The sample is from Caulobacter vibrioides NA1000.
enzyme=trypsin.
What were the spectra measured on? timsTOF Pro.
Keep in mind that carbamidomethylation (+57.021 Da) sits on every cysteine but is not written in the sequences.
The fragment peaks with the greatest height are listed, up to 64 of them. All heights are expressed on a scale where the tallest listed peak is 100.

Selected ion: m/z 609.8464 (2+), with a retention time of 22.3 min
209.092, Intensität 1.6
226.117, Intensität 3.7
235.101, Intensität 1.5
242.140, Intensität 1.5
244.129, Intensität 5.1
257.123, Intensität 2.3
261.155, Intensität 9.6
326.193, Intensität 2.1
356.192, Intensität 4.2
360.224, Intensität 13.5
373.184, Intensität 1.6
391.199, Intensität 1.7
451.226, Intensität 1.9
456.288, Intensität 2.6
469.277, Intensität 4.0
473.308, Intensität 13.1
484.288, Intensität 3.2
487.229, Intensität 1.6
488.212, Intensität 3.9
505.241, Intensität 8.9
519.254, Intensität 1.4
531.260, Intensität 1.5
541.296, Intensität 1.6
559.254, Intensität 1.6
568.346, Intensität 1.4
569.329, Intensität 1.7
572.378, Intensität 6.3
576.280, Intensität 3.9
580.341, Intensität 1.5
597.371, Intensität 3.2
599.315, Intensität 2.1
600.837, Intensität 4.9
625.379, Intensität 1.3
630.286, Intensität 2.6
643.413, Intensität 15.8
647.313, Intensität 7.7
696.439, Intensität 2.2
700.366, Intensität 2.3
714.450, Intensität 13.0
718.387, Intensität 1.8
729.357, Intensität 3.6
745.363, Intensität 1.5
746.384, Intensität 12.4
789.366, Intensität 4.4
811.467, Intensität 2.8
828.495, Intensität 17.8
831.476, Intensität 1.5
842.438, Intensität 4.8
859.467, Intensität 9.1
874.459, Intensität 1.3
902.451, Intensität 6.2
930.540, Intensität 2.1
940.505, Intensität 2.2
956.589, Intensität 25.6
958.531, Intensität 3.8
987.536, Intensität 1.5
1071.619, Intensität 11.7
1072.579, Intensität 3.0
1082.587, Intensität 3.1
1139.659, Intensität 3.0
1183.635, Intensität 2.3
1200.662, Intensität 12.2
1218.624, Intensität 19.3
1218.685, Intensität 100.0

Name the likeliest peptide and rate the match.
  FDKNAAVIVNK [99%]

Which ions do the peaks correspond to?
ion	m/z
y(2)-NH3	244.129
int(NAA)	257.123
y(2)	261.155
int(NAAV)	356.192
y(3)	360.224
b(3)-H2O	373.184
b(3)	391.199
y(4)	473.308
b(4)-H2O	487.229
b(4)-NH3	488.212
b(4)	505.241
b(5)-NH3	559.254
y(5)	572.378
b(5)	576.280
precursor-H2O++	600.837
b(6)-NH3	630.286
y(6)	643.413
b(6)	647.313
y(7)	714.450
a(7)	718.387
b(7)-NH3	729.357
b(7)	746.384
y(8)-NH3	811.467
y(8)	828.495
a(8)	831.476
b(8)-NH3	842.438
b(8)	859.467
a(9)	930.540
y(9)	956.589
b(9)	958.531
y(10)	1071.619
b(10)	1072.579
precursor	1218.685